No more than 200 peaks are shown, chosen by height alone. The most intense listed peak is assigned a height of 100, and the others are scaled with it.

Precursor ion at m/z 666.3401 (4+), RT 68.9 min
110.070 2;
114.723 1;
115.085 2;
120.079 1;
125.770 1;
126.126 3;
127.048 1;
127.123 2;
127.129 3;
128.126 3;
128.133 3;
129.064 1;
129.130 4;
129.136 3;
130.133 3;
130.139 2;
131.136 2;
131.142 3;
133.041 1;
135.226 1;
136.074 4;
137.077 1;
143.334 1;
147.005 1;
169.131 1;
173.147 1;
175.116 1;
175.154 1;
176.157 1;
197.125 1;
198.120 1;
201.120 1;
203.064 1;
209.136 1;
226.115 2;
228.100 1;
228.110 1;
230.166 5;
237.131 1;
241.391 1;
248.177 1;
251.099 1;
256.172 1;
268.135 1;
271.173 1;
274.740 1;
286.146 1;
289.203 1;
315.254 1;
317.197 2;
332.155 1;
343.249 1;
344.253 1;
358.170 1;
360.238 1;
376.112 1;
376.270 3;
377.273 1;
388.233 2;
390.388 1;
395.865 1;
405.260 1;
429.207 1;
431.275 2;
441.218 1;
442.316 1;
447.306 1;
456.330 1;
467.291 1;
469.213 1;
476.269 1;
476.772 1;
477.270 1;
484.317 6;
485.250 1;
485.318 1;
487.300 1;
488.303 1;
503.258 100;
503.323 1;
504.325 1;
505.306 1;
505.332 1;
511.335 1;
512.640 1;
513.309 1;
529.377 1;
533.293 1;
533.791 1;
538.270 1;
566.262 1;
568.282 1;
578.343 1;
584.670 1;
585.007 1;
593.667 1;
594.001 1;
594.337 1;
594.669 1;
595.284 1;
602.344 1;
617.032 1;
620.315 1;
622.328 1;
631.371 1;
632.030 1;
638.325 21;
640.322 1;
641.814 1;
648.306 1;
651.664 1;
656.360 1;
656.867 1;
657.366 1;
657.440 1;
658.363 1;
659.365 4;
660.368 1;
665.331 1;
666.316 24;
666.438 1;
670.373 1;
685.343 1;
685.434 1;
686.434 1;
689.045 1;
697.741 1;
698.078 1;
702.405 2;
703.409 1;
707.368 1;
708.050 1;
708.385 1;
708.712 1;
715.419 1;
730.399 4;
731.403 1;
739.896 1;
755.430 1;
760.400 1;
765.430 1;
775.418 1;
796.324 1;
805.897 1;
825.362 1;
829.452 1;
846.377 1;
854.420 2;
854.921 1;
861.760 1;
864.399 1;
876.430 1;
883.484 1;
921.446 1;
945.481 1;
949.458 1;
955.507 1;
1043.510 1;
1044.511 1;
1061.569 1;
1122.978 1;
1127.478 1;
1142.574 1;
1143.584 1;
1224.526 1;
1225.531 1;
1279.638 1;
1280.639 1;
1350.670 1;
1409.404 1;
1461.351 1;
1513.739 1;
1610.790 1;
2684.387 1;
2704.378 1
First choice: [+229.1629]-LVC[+57.0215]GAPQPPYAHVC[+57.0215]QVGDPVLR, 0.90
Modifications: a TMT 6/10/11-plex tag on the N-terminus, carbamidomethylation on C3 and carbamidomethylation on C14; Formula: C115[13C]4H189N32[15N]O32S2; Bond coverage: 17 of 21; Source protein: Peptide deformylase, mitochondrial (Pdf, S4R2K0); Protein's organism: Mus musculus; Precursor neutral mass: 2661.331 Da; Residues whose order the peaks leave open: P6-Q7, G17-D18, P19-L21
Annotated peaks: 110.070 imm H; 126.126 reporter; 127.123 reporter; 127.129 reporter; 128.126 reporter; 128.133 reporter; 129.130 reporter; 129.136 reporter; 130.133 reporter; 130.139 reporter; 131.136 reporter; 131.142 reporter; 133.041 imm C(cam); 136.074 imm Y; 137.077 imm Y isotope; 175.116 y1; 230.166 tag ion; 271.173 y2-NH3; 315.254 a1; 343.249 b1; 344.253 b1 isotope; 442.316 b2; 467.291 y4-NH3; 484.317 y4; 485.318 y4 isotope; 602.344 b3; 631.371 a4; 640.322 y11++; 656.360 y6; 659.365 b4; 660.368 b4 isotope; 702.405 a5; 703.409 a5 isotope; 730.399 b5; 731.403 b5 isotope; 755.430 y7; 805.897 y14++; 854.420 y15++; 854.921 y15++ isotope; 883.484 y8; 955.507 b7; 1043.510 y9; 1044.511 y9 isotope; 1142.574 y10; 1143.584 y10 isotope; 1279.638 y11; 1280.639 y11 isotope; 1350.670 y12; 1513.739 y13; 1610.790 y14

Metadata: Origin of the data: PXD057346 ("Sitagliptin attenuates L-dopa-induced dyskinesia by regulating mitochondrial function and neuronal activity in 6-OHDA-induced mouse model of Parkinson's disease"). Biological source: Mus musculus. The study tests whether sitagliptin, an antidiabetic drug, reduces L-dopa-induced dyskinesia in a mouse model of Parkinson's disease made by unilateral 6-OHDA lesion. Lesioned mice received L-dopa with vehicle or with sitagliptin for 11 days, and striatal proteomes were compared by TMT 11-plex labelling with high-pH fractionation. Sample details: run type: fraction series; material: striatum; mixed conditions: vehicle + L-dopa and sitagliptin + L-dopa; fraction: fraction 07. Proteins were cut into peptides with trypsin. Peptides were fragmented with HCD and the spectra were recorded on Orbitrap Exploris 240.